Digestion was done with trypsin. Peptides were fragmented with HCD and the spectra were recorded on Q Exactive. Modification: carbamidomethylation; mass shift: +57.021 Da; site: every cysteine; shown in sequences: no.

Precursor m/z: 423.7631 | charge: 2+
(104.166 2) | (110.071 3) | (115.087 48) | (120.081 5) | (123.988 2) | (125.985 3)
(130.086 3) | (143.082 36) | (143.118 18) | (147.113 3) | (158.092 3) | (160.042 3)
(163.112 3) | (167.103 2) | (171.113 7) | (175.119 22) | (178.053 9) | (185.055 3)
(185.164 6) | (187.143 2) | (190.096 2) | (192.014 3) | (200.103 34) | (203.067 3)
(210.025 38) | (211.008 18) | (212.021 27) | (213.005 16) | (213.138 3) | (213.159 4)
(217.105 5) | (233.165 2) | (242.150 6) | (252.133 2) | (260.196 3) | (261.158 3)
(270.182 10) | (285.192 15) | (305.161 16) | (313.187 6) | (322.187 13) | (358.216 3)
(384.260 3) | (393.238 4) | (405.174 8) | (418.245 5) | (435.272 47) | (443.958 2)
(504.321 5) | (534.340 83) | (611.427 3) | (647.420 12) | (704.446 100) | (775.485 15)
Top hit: AAGLVIFR, very high
Theoretical neutral mass: 845.5123 Da | Cleavages seen: 7 of 7 | Precursor neutral mass: 845.512 Da | Residues the ladder does not order: none
Peak assignments: 175.119 [y1 +R]; 322.187 [y2 +F]; 435.272 [y3 +I]; 534.340 [y4 +V]; 647.420 [y5 +L]; 704.446 [y6 +G]; 775.485 [y7 +A]; 143.082 [b2 +AA]; 200.103 [b3 +G]; 313.187 [b4 +L]; 158.092 [y1-17]; 305.161 [y2-17]; 418.245 [y3-17]; 115.087 [a2]; 285.192 [a4]; 143.118 [int GL-28]; 171.113 [int GL]; 185.164 [int LV-28]; 213.159 [int LV]; 233.165 [int IF-28]; 242.150 [int AGL]; 261.158 [int IF]; 270.182 [int GLV]; 120.081 [F immonium]